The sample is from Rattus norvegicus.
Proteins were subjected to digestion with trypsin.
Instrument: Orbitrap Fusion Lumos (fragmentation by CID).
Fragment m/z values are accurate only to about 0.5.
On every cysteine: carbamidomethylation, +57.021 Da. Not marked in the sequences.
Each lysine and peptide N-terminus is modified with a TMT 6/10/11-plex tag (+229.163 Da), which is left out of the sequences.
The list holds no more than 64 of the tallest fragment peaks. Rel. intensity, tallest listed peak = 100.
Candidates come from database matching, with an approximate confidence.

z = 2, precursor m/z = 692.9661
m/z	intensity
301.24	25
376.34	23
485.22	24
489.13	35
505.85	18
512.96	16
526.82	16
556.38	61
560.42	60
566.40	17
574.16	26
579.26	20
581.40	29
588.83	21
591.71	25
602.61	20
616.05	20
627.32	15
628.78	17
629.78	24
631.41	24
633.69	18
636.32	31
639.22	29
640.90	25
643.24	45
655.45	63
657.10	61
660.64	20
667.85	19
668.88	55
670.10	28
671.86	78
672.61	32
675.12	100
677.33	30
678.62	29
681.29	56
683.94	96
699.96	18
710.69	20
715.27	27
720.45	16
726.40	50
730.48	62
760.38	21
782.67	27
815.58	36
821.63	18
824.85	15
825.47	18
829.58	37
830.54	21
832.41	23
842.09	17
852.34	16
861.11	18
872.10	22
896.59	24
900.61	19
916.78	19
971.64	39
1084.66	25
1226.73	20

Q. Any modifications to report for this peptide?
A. No, there is none to report.

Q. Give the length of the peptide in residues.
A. 10 residues.

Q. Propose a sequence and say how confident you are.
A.
- AIAAVAVALK [99%]

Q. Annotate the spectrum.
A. 376.34 is y1, 560.42 is y3, 730.48 is y5, 829.58 is y6, 900.61 is y7, 971.64 is y8, 1084.66 is y9, 301.24 is b1, 485.22 is b3, 556.38 is b4, 655.45 is b5, 726.40 is b6, 825.47 is b7, 896.59 is b8, 683.94 is precursor-H2O++, 830.54 is y6 isotope